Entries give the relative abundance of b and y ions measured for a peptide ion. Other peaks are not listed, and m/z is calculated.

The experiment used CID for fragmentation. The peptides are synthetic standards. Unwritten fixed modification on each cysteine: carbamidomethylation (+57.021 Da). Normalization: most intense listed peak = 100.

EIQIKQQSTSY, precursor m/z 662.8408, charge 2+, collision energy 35
    243.134;6 = b2
    269.113;46 = y2
    370.161;13 = y3
    371.193;29 = b3
    421.206;16 = y7^2
    434.748;1 = b7^2
    457.193;31 = y4
    478.264;3 = b8^2
    484.277;20 = b4
    528.788;4 = b9^2
    541.777;59 = y9^2
    572.304;21 = b10^2
    585.251;14 = y5
    598.320;4 = y10^2
    612.372;6 = b5
    713.310;22 = y6
    740.430;9 = b6
    841.405;100 = y7
    868.489;40 = b7
    954.489;39 = y8
    955.521;26 = b8
    1056.568;24 = b9
    1082.548;17 = y9
    1143.600;2 = b10

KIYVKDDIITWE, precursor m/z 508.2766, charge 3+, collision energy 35
    148.060;2 = y1
    316.710;3 = b5^2
    334.140;7 = y2
    405.250;2 = b3
    435.187;11 = y3
    488.279;7 = b8^2
    544.821;27 = b9^2
    548.271;3 = y4
    595.345;38 = b10^2
    632.413;2 = b5
    688.385;100 = b11^2

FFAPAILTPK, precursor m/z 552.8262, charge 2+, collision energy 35
    244.166;3 = y2
    295.144;59 = b2
    321.713;2 = y6^2
    345.213;13 = y3
    366.181;39 = b3
    370.239;11 = y7^2
    405.758;25 = y8^2
    458.297;4 = y4
    534.271;2 = b5
    571.381;3 = y5
    642.419;3 = y6
    647.355;3 = b6
    739.471;100 = y7
    760.439;13 = b7
    810.508;98 = y8
    861.487;4 = b8
    957.577;3 = y9
    958.540;1 = b9

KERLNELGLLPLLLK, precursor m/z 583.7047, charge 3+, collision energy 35
    243.686;2 = y4^2
    260.197;7 = y2
    292.213;5 = y5^2
    321.190;2 = b5^2
    348.755;4 = y6^2
    373.281;11 = y3
    385.711;14 = b6^2
    405.297;2 = y7^2
    414.246;6 = b3
    433.807;34 = y8^2
    442.253;47 = b7^2
    470.764;21 = b8^2
    486.365;4 = y4
    490.349;2 = y9^2
    527.330;81 = b4
    632.375;6 = b11^2
    641.373;6 = b5
    688.917;24 = b12^2
    696.502;49 = y6
    745.459;35 = b13^2
    746.485;15 = y13^2
    770.416;11 = b6
    802.001;24 = b14^2
    809.586;20 = y7
    811.006;33 = y14^2
    866.607;100 = y8
    883.500;8 = b7
    940.521;7 = b8
    979.691;7 = y9
    1053.605;8 = b9
    1166.689;3 = b10

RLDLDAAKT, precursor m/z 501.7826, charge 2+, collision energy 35
    248.160;6 = y2
    319.198;2 = y3
    342.687;1 = b6^2
    385.219;9 = b3
    390.235;14 = y4
    423.732;8 = y8^2
    442.253;3 = b8^2
    613.330;32 = b5
    618.346;6 = y6
    684.367;16 = b6
    755.405;100 = b7
    883.500;7 = b8

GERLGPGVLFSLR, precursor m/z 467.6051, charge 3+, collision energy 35
    261.655;7 = y4^2
    288.203;3 = y2
    305.669;1 = b6^2
    318.197;20 = y5^2
    334.180;2 = b7^2
    367.732;3 = y6^2
    375.235;27 = y3
    383.714;38 = b8^2
    440.256;100 = b9^2
    444.769;2 = y8^2
    456.257;4 = b4
    513.278;14 = b5
    522.303;68 = y4
    557.306;5 = b11^2
    607.872;3 = y11^2
    613.848;1 = b12^2
    635.388;21 = y5
    667.352;3 = b7
    734.456;1 = y6
    766.421;21 = b8
    879.505;3 = b9

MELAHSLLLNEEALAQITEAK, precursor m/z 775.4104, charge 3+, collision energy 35
    218.150;1 = y2
    261.090;1 = b2
    345.195;4 = y6^2
    347.193;30 = y3
    374.174;2 = b3
    391.697;3 = b7^2
    437.256;3 = y8^2
    445.212;5 = b4
    448.240;37 = y4
    504.781;5 = b9^2
    537.295;2 = y10^2
    561.324;25 = y5
    582.270;2 = b5
    601.817;6 = y11^2
    626.324;9 = b11^2
    658.838;7 = y12^2
    669.302;14 = b6
    689.383;51 = y6
    690.845;38 = b12^2
    715.380;8 = y13^2
    726.364;54 = b13^2
    760.420;83 = y7
    782.387;5 = b7
    782.906;4 = b14^2
    818.424;23 = b15^2
    828.464;1 = y15^2
    871.980;2 = y16^2
    873.504;39 = y8
    882.453;34 = b16^2
    895.471;13 = b8
    938.995;53 = b17^2
    940.510;18 = y17^2
    944.541;25 = y9
    976.028;6 = y18^2
    989.519;100 = b18^2
    1008.555;16 = b9
    1032.570;6 = y19^2
    1054.041;34 = b19^2
    1073.584;12 = y10
    1089.559;25 = b20^2
    1122.598;5 = b10
    1202.626;3 = y11
    1251.640;3 = b11
    1316.669;2 = y12
    1451.720;4 = b13

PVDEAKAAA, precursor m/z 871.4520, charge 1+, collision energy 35
    312.155;4 = b3
    360.224;4 = y4
    431.261;3 = y5
    441.198;6 = b4
    512.235;20 = b5
    560.304;3 = y6
    640.330;28 = b6
    675.331;4 = y7
    711.367;59 = b7
    782.404;100 = b8

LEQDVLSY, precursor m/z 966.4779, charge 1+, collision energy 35
    371.193;5 = b3
    382.197;2 = y3
    481.266;3 = y4
    486.219;12 = b4
    585.288;50 = b5
    596.293;1 = y5
    698.372;74 = b6
    785.404;100 = b7
    853.394;3 = y7

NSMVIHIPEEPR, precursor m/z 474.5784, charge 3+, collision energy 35
    175.119;1 = y1
    202.082;10 = b2
    272.172;15 = y2
    314.158;21 = y5^2
    333.123;15 = b3
    341.671;2 = b6^2
    370.701;5 = y6^2
    398.213;4 = b7^2
    401.214;1 = y3
    432.191;9 = b4
    439.230;6 = y7^2
    446.739;14 = b8^2
    495.772;25 = y8^2
    530.257;2 = y4
    545.275;44 = b5
    575.782;3 = b10^2
    610.826;100 = y10^2
    627.310;28 = y5
    654.342;16 = y11^2
    682.334;5 = b6
    740.394;2 = y6
    795.418;2 = b7

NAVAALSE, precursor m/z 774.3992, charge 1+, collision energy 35
    235.092;2 = y2
    285.156;5 = b3
    348.177;2 = y3
    356.193;7 = b4
    419.214;4 = y4
    427.230;34 = b5
    490.251;17 = y5
    540.314;100 = b6
    589.319;9 = y6
    627.346;53 = b7
    660.356;1 = y7